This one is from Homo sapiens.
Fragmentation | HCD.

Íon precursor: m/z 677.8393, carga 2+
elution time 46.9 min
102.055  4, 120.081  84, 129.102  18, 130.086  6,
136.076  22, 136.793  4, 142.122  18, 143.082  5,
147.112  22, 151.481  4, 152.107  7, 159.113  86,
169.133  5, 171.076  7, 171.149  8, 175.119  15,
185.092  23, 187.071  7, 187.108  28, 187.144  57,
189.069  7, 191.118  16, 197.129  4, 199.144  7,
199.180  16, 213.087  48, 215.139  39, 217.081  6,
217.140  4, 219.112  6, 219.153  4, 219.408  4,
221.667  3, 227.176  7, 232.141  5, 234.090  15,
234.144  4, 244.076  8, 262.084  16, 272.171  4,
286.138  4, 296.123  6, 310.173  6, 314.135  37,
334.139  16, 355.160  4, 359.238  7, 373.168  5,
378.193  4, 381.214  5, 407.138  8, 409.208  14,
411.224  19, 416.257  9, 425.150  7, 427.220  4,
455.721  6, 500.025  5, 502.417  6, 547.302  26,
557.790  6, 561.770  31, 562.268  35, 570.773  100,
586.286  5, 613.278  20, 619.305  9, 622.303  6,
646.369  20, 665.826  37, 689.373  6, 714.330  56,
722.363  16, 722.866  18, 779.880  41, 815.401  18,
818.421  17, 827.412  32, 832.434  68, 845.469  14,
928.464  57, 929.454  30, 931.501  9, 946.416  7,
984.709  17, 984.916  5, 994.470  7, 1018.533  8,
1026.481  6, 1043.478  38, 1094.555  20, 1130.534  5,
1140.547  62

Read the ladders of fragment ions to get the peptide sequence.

For the precursor at m/z 677.8393 in charge state 2+, the neutral mass is 1353.664 Da.

y-ion series, C-terminus onward, starting at 19.018 (water plus a proton):
y1 147.112: +128.094 = K
y2 310.173: +163.061 = Y
y3 411.224: +101.051 = T
y5 613.278: +202.054 = possibly D + S (order not shown)
y6 714.330: +101.052 = T
y7 827.412: +113.082 = L/I
y8 928.464: +101.052 = T
y9 1043.478: +115.014 = D
y10 1140.547: +97.069 = P
Between the last y ion and the whole peptide (MH+): 214.12 = possibly L/I + T (order not shown)

b ions read from the N-terminal end; the starting point is a proton (1.007):
b2 215.139: +214.132 = possibly L/I + T (order not shown)
b4 427.220: +212.081 = possibly D + P (order not shown)

The steps fix <gap 214.132>PDTLT<gap 202.054>TYK, where a mass stands for residues that they leave open. Leu and Ile weigh the same, so both are written L.

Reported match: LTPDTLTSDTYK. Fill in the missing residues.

Gap 214.132 -> LT (214.132)
Gap 202.054 -> SD (202.059)
Calculated mass 1353.666 Da; observed 1353.664 Da.

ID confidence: 99%
Explained peaks:
* 147.11 = y1+
* 310.17 = y2+
* 411.22 = y3+
* 613.28 = y5+
* 714.33 = y6+
* 827.41 = y7+
* 928.46 = y8+
* 1043.48 = y9+
* 1140.55 = y10+
* 570.77 = y10++
* 215.14 = b2+
* 427.22 = b4+
* 129.10 = y1-H2O+
* 130.09 = y1-NH3+
* 455.72 = y8-H2O++
* 1026.48 = y9-NH3+
* 561.77 = y10-H2O++
* 562.27 = y10-NH3++
* 197.13 = b2-H2O+
* 409.21 = b4-H2O+
* 187.14 = a2+
* 296.12 = internal-TPD-H2O
* 314.14 = internal-TPD
* 136.08 = imm(Y)